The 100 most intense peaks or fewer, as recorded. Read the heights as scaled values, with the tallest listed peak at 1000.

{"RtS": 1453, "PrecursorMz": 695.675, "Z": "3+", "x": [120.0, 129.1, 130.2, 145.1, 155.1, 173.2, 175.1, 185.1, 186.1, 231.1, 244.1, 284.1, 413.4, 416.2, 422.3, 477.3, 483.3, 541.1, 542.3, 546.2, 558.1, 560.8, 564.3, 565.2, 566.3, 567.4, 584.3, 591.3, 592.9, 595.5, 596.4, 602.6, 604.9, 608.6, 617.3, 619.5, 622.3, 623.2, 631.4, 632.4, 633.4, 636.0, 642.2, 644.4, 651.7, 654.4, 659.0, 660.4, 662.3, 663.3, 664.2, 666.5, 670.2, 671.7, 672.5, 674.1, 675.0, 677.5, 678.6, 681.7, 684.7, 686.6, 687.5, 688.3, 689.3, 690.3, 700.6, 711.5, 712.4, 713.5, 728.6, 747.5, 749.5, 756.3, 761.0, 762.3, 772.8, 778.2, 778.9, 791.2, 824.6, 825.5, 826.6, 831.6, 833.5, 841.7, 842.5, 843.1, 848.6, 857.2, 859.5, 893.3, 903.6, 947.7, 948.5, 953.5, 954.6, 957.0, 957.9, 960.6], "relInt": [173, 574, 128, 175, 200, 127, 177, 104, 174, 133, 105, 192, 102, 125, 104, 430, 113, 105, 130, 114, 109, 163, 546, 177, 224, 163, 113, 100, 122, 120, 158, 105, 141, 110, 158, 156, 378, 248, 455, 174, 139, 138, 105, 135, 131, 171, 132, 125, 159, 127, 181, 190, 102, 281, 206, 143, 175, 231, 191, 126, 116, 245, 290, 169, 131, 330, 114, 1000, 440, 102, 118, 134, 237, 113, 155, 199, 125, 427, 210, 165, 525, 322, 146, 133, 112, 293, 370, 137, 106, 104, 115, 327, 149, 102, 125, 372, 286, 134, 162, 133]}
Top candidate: ATETKGEETGKEIFSGASSR
How sure: 99%
Modified residues: none
Calculated mass: 2084.0022 Da
Backbone bonds with an ion: 8 of 19
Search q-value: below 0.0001
Protein: Nucleoporin FG repeat region protein (TGME49_313430, S8EXW7)
Location: 5568-5587
Peaks accounted for: 155.1 b2-H2O; 173.2 b2; 477.3 y5; 564.3 y6; 565.2 y6 iso1; 622.3 b12-H2O++; 631.4 b12++; 711.5 y7; 712.4 y7 iso1; 749.5 y14++; 778.2 y15++; 824.6 y8; 825.5 y8 iso1; 953.5 y9; 954.6 y9 iso1

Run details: The sample under study is from Toxoplasma gondii. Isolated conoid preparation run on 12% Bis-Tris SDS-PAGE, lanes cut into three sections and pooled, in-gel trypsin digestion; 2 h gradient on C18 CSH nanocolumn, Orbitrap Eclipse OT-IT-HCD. The digest was prepared with trypsin. Source instrument: Orbitrap Eclipse. MS2 resolution: low (0.5 m/z tolerance).